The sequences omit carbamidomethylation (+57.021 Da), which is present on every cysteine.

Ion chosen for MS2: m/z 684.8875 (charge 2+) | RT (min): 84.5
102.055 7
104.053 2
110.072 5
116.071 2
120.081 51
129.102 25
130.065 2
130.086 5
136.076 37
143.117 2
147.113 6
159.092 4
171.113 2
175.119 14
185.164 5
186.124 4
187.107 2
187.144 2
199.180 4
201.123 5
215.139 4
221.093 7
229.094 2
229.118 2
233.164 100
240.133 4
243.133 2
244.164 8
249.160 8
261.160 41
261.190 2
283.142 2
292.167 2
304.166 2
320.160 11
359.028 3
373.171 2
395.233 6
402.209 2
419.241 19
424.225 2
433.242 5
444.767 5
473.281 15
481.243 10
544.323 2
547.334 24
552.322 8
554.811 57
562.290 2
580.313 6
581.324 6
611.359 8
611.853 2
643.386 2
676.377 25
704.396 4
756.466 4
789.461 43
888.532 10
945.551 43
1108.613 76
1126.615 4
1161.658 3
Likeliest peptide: FIYGVLEKPFR
Certainty: almost certain, 99%
Modifications: none
Order not fixed by the main ion series: F1-I2, P9-F10
Matched peaks: immonium E (102.06); immonium F (120.08); immonium Y (136.08); y1+ (175.12); internal-LE-CO (215.14); internal-YG (221.09); a2+ (233.16); internal-LE (243.13); b2+ (261.16); internal-YGV (320.16); y6++ (395.23); y3-NH3+ (402.21); y3+ (419.24); b3+ (424.23); internal-IYGV (433.24); y7++ (444.77); y8++ (473.28); b4+ (481.24); y4+ (547.33); a5+ (552.32); y9++ (554.81); b5+ (580.31); y5+ (676.38); y6+ (789.46); y7+ (888.53); y8+ (945.55); y9+ (1108.61)

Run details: The proteins were cleaved with trypsin.